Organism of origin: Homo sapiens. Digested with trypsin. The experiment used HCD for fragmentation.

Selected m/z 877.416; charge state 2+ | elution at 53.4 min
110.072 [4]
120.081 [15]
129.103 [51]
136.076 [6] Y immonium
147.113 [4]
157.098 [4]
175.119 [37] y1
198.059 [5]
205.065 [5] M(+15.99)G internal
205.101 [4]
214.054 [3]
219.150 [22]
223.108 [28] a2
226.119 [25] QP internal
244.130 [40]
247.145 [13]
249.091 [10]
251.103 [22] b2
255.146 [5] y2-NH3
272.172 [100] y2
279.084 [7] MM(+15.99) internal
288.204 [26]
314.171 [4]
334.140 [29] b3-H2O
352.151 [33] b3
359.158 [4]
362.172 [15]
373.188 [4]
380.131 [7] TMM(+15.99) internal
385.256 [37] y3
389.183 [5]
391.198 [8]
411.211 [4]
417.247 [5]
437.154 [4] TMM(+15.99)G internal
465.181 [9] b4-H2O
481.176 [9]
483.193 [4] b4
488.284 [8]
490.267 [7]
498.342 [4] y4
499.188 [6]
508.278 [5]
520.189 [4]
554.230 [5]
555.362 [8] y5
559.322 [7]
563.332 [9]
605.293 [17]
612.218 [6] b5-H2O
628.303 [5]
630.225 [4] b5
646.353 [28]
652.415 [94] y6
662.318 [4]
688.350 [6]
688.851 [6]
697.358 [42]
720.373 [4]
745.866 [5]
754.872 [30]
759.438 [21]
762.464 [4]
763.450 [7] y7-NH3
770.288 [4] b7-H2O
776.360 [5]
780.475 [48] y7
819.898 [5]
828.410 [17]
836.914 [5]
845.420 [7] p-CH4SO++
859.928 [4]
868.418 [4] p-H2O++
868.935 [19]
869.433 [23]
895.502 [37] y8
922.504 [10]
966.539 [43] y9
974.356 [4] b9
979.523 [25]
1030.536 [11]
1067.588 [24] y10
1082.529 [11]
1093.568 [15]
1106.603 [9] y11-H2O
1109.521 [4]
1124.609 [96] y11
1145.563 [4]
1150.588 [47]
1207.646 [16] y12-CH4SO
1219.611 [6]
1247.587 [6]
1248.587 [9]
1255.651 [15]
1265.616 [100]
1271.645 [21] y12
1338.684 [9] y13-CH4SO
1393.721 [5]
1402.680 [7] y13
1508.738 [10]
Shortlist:
1. SYTMM(+15.99)GTADQPGLIPR (confidence 60%)
2. SYTM(+15.99)MGTADQPGLIPR (confidence 40%)
The peaks do not settle the modification site.
Species: Homo sapiens